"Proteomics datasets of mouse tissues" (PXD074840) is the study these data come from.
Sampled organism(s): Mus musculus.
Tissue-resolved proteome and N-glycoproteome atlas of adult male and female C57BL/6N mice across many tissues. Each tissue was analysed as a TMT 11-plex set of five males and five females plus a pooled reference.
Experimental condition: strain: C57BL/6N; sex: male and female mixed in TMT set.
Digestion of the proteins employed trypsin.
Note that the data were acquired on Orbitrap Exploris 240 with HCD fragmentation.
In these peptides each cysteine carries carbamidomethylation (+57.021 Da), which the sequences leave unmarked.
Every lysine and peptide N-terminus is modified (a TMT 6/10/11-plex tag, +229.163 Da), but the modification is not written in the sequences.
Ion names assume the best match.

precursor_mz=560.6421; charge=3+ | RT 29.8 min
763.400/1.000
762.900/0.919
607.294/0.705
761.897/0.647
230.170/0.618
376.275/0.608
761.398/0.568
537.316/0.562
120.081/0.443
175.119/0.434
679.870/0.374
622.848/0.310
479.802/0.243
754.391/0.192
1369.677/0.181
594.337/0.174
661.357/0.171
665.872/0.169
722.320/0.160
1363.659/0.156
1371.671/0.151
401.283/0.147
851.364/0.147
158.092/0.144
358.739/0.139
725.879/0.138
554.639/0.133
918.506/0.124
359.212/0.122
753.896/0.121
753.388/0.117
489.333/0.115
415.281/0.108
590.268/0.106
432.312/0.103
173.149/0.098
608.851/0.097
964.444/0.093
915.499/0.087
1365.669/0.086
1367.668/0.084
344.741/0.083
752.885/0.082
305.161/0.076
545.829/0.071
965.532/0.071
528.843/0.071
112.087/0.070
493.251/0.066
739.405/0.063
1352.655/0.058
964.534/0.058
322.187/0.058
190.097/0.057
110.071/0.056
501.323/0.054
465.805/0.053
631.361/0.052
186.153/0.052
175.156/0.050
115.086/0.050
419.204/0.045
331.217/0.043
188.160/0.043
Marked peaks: 607.294 = y(5)+; 230.170 = cleaved tag; 537.316 = b(5)++; 120.081 = Imm-F; 175.119 = y(1)+; 679.870 = b(8)++; 622.848 = b(7)++; 479.802 = b(4)++; 594.337 = b(6)++; 661.357 = y(9)++; 722.320 = y(6)+; 851.364 = y(7)+; 158.092 = y(1)-NH3+; 358.739 = b(2)++; 554.639 = p-H2O+++; 359.212 = b(1)+; 415.281 = b(3)++; 590.268 = y(5)-NH3+; 964.444 = y(8)+; 305.161 = y(2)-NH3+; 112.087 = Imm-R-NH3; 493.251 = y(4)+; 322.187 = y(2)+; 419.204 = y(3)-NH3+; 331.217 = a(1)+
Interpretation: EKIEDNGNFR
Est. probability: 0.99
PTMs: only the fixed ones; Elemental formula: C67[13C]8H120N18[15N]2O23; Intensity explained: 44%; Backbone bonds with an ion: 9 of 9; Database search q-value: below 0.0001